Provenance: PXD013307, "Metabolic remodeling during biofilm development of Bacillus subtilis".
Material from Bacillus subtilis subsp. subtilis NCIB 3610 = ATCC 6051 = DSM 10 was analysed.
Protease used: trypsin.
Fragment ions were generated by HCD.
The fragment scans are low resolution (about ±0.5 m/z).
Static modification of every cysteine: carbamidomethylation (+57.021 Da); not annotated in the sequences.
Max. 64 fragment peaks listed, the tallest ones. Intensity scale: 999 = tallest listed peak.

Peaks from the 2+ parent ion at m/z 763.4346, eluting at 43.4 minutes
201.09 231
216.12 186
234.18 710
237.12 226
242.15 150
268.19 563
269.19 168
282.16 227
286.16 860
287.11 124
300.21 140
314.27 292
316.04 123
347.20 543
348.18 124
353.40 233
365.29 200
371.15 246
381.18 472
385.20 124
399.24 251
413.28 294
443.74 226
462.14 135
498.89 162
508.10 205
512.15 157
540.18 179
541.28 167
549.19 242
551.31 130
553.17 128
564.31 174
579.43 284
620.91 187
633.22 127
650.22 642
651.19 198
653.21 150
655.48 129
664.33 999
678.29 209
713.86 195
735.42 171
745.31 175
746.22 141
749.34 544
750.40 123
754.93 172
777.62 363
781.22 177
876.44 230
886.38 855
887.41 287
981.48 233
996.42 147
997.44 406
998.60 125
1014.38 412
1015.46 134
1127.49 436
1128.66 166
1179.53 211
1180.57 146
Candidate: VVSLLQHVTSDLSK (very strong)
PTMs: none; Share of listed intensity explained: 65%; Bond coverage: 12 of 13; Source protein: Heat-inducible transcription repressor HrcA (hrcA, P25499); Order not fixed by the main ion series: S13-K14
Explained peaks: 234.18 -> y2, 268.19 -> b3-18, 286.16 -> b3, 347.20 -> y3, 371.15 -> a4, 381.18 -> b4-18, 399.24 -> b4, 443.74 -> y8^2+, 462.14 -> y4, 512.15 -> b5, 549.19 -> y5, 564.31 -> y10^2+, 620.91 -> y11^2+, 633.22 -> y6-17, 650.22 -> y6, 651.19 -> y6 13C, 664.33 -> y12^2+, 713.86 -> y13^2+, 749.34 -> y7, 750.40 -> y7 13C, 876.44 -> b8, 886.38 -> y8, 887.41 -> y8 13C, 996.42 -> y9-18, 997.44 -> y9-17, 998.60 -> y9-17 13C, 1014.38 -> y9, 1015.46 -> y9 13C, 1127.49 -> y10, 1128.66 -> y10 13C, 1179.53 -> b11, 1180.57 -> b11 13C